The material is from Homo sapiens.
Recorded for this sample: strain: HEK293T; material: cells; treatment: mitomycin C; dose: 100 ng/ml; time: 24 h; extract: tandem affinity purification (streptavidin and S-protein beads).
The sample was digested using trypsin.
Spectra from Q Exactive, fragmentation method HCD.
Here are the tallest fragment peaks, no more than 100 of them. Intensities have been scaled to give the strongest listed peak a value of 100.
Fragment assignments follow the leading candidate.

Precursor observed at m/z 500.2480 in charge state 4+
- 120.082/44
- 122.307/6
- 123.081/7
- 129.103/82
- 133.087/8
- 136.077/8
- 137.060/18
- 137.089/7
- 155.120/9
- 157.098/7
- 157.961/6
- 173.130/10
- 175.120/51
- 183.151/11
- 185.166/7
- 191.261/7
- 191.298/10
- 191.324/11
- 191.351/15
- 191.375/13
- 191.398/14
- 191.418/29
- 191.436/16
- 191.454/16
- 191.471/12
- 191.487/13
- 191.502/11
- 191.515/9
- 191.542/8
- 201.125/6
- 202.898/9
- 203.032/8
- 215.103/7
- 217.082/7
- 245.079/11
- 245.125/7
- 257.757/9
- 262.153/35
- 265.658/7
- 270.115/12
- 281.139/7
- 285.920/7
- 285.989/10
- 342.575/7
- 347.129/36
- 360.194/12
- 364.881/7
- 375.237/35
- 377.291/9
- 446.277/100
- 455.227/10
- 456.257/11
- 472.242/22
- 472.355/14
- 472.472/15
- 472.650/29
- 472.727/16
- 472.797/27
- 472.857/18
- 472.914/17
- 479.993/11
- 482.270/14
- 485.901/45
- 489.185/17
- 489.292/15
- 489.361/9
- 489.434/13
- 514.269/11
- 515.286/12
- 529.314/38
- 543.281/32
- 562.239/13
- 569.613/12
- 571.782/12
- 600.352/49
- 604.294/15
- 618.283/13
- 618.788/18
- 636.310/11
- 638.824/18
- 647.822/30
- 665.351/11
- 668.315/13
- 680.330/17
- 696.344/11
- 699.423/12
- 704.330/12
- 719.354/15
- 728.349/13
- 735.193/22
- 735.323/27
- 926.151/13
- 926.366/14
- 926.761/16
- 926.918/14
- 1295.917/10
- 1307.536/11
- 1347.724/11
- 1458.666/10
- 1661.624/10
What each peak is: 446.28 -> y4; 175.12 -> y1; 600.35 -> y6-CH4SO; 529.31 -> y5-CH4SO; 375.24 -> y3; 262.15 -> y2; 543.28 -> b5; 472.24 -> b4; 618.79 -> b11++ isotope; 926.92 -> y17-NH3++; 618.28 -> b11++; 728.35 -> y13++; 699.42 -> y7-CH4SO; 515.29 -> a5; 571.78 -> y10++; 636.31 -> y11++; 245.13 -> y2-NH3
Call: KVDEAPSEDLLVAM[+15.9949]ALSR and a calcium ion in place of two protons (+37.947 Da), position not fixed by the fragments
Reliability: strong, 90%
Protein match: Structure-specific endonuclease subunit SLX4 (SLX4, Q8IY92)
Protein positions: 412-429
Species: Homo sapiens